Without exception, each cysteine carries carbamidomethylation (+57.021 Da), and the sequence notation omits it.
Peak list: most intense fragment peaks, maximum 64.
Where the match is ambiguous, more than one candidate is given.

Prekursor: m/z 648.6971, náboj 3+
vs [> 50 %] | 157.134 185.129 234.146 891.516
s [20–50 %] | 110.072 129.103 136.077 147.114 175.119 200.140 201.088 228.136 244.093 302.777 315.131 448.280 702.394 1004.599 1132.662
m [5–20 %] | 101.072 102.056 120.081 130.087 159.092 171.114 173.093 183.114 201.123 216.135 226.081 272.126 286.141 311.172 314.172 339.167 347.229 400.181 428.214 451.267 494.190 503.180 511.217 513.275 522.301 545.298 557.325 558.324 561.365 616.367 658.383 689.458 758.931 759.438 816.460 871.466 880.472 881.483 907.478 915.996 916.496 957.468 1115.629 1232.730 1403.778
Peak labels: Q immonium (101.07), E immonium (102.06), y_1-H2O+ (129.10), y_1-NH3+ (130.09), y_1+ (147.11), a_2+ (157.13), int. LG (171.11), int. AE-CO (173.09), int. IS-H2O (183.11), b_2+ (185.13), int. NL-CO (200.14), int. AE (201.09), int. IS (201.12), y_2-H2O+ (216.14), int. EN-H2O (226.08), int. NL (228.14), y_2+ (234.15), int. EN (244.09), int. GDV (272.13), int. LGD (286.14), b_3+ (314.17), int. AEN (315.13), y_3+ (347.23), int. NLGD (400.18), b_4+ (428.21), y_4+ (448.28), y_10-NH3++ (558.32), y_5+ (561.37), y_11++ (616.37), y_6+ (689.46), y_13++ (702.39), y_14++ (758.93), y_14++ isotope (759.44), y_16-H2O++ (871.47), y_16++ (880.47), y_8+ (891.52), y_17-NH3++ (907.48), y_17++ (916.00), y_17++ isotope (916.50), y_9+ (1004.60), y_10-NH3+ (1115.63), y_10+ (1132.66), y_13+ (1403.78)
Candidate: IAENLGDVQISDKITISK
Confidence in the match: confident
Mods: none
Mass error: +6.1 ppm
Matched intensity: 79%
Observed mass: 1943.069 Da
Stretches of unproven order: G6-D7, S11-D12

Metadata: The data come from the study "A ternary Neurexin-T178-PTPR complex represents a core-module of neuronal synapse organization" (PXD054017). Species in the dataset: Mus musculus and Rattus norvegicus. Digest: trypsin. Fragmentation = HCD.